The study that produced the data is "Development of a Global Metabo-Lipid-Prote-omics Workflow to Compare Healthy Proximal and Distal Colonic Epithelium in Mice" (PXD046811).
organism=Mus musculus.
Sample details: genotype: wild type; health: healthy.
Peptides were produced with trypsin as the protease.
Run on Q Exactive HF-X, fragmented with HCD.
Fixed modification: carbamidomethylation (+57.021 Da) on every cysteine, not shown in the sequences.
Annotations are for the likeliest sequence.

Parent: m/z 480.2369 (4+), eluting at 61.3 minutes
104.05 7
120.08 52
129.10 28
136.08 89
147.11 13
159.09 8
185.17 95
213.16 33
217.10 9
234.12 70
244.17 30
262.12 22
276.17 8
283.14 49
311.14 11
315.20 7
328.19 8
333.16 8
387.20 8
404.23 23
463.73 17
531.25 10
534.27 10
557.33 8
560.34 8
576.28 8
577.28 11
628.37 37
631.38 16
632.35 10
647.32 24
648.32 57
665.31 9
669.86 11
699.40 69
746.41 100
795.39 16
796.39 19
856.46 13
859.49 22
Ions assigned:
276.17 y2
404.23 y3
531.25 b8 2+
387.20 y3-NH3
136.08 immonium Y
159.09 immonium W
Proposed sequence: YKAPDHWYPQDLQTR
Posterior probability: 60%
Could also be: n/a
Further peaks fit a co-eluting peptide: NFAAELAPK/2 at m/z 480.76, with y1 147.11, y2 244.17, b2 262.12, y3 315.20, b3 333.16, y5 557.33, y6 628.37, y7 699.40